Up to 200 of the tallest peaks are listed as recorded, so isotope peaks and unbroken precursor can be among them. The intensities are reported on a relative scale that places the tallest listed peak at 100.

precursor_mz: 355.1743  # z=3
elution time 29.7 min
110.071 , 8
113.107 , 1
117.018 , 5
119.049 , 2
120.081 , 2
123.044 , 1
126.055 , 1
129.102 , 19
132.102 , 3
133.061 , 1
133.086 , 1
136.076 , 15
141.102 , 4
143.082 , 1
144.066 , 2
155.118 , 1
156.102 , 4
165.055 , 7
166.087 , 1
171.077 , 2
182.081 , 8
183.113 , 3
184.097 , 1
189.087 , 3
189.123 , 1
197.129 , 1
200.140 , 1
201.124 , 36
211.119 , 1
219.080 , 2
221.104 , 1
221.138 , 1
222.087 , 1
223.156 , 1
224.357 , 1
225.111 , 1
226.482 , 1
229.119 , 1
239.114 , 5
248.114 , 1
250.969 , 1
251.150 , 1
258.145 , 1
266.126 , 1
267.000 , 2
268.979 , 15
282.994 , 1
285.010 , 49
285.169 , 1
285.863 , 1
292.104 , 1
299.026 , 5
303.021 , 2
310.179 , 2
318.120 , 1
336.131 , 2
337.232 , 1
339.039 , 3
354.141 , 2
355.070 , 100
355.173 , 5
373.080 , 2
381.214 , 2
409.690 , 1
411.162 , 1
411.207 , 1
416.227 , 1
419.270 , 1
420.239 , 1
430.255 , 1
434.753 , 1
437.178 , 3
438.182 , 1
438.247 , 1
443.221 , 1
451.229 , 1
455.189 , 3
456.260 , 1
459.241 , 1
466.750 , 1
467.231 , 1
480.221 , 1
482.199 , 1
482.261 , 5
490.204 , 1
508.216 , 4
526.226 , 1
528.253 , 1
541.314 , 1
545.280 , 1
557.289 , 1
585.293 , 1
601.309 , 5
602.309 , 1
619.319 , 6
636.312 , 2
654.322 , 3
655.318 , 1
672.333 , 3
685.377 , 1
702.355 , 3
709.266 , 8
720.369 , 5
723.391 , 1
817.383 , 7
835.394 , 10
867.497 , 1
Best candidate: DIDTHTAKY - near certain, 99%
Calculated mass: 1062.4982 Da | Mass error: +2.7 ppm | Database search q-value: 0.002 | Taxon: Homo sapiens | Neutral mass: 1062.501 Da
Assigned peaks:
a2: 201.124
immonium Y: 136.076
y7: 835.394
immonium H: 110.071
y1: 182.081
y7-H2O: 817.383
y5: 619.319
y5-H2O: 601.309
prec+++: 355.173
y4: 482.261
y6: 720.369
DTHT internal: 455.189
y6-H2O: 702.355
DTH internal: 354.141
DTH-H2O internal: 336.131
y2: 310.179
y3: 381.214
HTAK internal: 438.247
b2: 229.119
y5-H2O M+1: 602.309
y7-NH3++: 409.690

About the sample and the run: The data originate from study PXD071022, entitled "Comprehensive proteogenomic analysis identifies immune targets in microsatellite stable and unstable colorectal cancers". The sample is from Homo sapiens. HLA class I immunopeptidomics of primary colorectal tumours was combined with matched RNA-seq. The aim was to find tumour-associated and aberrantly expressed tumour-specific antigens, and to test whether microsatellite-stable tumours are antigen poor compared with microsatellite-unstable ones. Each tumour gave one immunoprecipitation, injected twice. Sample details: material: primary tumor tissue (colon); clinical group: colorectal signet ring cell carcinoma; extract: HLA class I peptides (W6/32 immunoprecipitation). The peptides were analyzed without enzymatic digestion. Instrument = Orbitrap Ascend.